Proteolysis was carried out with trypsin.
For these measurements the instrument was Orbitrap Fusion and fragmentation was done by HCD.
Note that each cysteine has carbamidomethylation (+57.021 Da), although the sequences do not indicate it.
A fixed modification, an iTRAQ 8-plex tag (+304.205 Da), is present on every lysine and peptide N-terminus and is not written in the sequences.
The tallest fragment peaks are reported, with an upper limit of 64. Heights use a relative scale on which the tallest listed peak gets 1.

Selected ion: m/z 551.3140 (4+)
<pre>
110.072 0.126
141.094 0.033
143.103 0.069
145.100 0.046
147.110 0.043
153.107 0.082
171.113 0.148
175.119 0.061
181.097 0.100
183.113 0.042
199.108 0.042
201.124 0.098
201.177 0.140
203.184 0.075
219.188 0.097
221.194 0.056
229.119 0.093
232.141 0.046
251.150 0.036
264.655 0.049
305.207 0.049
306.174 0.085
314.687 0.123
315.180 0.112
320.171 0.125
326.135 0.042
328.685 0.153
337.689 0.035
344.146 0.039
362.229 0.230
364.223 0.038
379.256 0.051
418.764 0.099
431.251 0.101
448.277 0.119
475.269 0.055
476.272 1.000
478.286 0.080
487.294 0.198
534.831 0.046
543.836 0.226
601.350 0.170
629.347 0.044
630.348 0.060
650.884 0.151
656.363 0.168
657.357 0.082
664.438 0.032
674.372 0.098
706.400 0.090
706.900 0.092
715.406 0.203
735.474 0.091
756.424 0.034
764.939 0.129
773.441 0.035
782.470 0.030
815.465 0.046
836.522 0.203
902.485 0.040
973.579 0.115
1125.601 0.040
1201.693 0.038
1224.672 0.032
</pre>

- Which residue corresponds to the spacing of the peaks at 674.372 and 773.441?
  Subtraction gives 99.069, which matches the residue mass of valine (V) (99.068).

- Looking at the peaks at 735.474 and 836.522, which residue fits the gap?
  Subtraction gives 101.048, which matches the residue mass of threonine (T) (101.048).

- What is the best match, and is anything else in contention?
  GNPTVEVDLHTAKGR
Confidence: 99%
Lower-ranked matches: n/a

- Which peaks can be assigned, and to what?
  476.272 [b2], 362.229 [b1], 543.836 [y7++], 715.406 [y10++], 836.522 [y5], 487.294 [y6++], 601.350 [y8++], 656.363 [b4-H2O], 650.884 [y9++], 171.113 [int(PT-CO)], 764.939 [y11++], 110.072 [imm H], 448.277 [a2], 973.579 [y6], 181.097 [int(PT-H2O)], 418.764 [y5++], 201.124 [int(TV)], 674.372 [b4], 229.119 [int(VE)], 706.900 [y10-H2O++ iso1], 735.474 [y4], 706.400 [y10-H2O++], 478.286 [y6-H2O++], 175.119 [y1], 534.831 [y7-H2O++], 815.465 [y12++], 232.141 [y2], 326.135 [int(EVD-H2O)], 199.108 [int(PT)], 183.113 [int(TV-H2O)], 902.485 [b6], 344.146 [int(EVD)], 1201.693 [y8], 251.150 [int(LH)], 773.441 [b5], 756.424 [b5-NH3], 664.438 [y3]

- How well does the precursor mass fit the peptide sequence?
  The computed m/z is 551.3167; the error is therefore -4.9 ppm.

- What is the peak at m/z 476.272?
  Ion b2 is the peak at m/z 476.272: the first 2 residues (GN), charge 1+.

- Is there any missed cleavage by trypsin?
  Yes, 1; the enzyme did not cut after K13.

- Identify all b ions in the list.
  b1, b2, b4, b5 and b6.